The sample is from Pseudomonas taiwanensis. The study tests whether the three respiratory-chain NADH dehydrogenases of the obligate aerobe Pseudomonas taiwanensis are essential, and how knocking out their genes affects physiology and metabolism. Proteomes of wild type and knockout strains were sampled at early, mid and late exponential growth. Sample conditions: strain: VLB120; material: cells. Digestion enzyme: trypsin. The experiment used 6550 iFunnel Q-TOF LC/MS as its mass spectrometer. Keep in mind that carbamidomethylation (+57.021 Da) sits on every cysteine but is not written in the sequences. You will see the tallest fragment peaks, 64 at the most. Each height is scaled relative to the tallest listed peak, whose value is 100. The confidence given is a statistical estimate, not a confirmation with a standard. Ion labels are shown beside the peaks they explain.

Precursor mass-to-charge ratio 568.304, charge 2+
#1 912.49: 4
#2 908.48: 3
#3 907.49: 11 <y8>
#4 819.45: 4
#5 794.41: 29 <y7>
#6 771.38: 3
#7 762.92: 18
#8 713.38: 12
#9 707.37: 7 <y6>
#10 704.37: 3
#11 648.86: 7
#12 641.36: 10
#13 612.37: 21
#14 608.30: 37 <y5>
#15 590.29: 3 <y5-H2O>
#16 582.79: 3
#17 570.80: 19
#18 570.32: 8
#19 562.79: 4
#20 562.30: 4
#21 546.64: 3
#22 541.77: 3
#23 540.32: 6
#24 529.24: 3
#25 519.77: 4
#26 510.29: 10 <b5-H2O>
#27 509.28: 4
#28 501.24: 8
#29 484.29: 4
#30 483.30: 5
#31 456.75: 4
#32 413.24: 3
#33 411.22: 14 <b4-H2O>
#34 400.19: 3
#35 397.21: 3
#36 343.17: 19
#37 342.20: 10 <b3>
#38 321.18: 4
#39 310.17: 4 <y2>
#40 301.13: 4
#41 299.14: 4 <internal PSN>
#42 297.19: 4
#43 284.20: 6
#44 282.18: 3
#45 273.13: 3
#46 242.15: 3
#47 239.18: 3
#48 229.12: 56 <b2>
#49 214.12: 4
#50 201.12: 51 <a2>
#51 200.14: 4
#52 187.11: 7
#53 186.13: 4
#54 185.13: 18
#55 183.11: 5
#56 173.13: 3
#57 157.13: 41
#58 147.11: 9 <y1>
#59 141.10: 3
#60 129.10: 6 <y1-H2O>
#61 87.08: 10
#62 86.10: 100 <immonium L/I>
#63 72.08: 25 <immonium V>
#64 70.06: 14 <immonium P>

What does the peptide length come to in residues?
It contains 10 residues.

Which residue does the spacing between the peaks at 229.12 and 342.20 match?
The peaks are 113.08 apart, matching leucine or isoleucine (L/I) with residue mass 113.08.

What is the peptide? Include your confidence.
DLLSVPSNYK
How sure: 99%

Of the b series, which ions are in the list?
b2 and b3.

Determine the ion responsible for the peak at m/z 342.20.
The ion at m/z 342.20 is b3, corresponding to the first 3 residues (DLL), charge 1+.

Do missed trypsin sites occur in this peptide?
It has none.

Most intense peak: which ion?
That's immonium L/I at m/z 86.10, in other words the immonium ion of leucine or isoleucine.